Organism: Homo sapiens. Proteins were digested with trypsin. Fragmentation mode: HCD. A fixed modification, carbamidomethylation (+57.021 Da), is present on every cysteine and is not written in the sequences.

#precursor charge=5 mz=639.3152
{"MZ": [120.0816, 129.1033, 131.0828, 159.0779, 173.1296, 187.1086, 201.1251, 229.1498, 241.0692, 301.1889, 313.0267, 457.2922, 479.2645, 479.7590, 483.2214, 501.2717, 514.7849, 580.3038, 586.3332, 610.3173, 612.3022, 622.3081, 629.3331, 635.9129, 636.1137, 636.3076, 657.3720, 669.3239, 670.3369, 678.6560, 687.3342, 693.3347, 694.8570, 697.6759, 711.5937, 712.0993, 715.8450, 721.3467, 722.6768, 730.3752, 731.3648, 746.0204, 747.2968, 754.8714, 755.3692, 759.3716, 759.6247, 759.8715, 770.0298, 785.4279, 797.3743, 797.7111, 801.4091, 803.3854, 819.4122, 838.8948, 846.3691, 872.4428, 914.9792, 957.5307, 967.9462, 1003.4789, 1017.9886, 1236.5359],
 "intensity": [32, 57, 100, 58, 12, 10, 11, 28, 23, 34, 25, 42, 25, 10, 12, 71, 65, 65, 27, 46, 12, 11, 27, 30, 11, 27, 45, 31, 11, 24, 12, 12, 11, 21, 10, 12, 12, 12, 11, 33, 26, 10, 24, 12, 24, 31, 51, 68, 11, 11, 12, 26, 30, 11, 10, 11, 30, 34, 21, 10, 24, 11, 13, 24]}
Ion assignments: 131.0828: a2 | 514.7849: y10 2+ | 580.3038: y11 2+ | 159.0779: b2 | 610.3173: y17 3+ | 657.3720: y6 | 457.2922: y4 | 120.0816: F immonium | 846.3691: b8 | 635.9129: parent-NH3 5+ | 229.1498: y4 2+ | 586.3332: y5 | 479.2645: y9 2+ | 678.6560: b18 3+ | 967.9462: b17 2+ | 1236.5359: b11 | 747.2968: b7 | 914.9792: y17 2+ | 803.3854: b22 3+ | 838.8948: b15 2+ | 785.4279: y7 | 636.1137: parent-NH3 5+ isotope | 746.0204: b20 3+ | 957.5307: y9
Peptide call: SADSDRDVFNEKPSKEEVMAATQAEGPKR
Conf.: secure
Modifications: none
Elemental formula: C132H214N40O50S
Share of listed intensity explained: 47%
Bond coverage: 14 of 28
Protein match: Peptidylprolyl isomerase domain and WD repeat-containing protein 1 (PPWD1, Q96BP3)
Protein positions: 461-489
Taxon: Homo sapiens
Observed mass: 3191.540 Da